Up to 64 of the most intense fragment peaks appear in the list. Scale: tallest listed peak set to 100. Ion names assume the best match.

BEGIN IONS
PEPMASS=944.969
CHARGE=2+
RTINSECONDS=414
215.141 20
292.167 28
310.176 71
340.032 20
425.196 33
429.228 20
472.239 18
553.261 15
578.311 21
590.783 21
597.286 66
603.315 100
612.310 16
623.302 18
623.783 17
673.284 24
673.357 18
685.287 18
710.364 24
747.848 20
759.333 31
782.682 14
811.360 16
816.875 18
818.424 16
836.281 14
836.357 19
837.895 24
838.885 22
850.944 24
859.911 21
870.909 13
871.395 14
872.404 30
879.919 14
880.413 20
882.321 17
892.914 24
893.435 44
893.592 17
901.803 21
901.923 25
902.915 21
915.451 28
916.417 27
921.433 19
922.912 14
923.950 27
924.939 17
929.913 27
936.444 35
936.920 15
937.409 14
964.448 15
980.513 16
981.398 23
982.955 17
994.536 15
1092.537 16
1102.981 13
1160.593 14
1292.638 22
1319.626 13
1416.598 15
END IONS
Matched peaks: nothing assigned
First choice: unknown

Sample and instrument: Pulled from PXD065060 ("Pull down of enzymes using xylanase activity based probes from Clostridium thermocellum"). The specimen is from Acetivibrio thermocellus DSM 2360. Protease used: trypsin. MS used: timsTOF HT.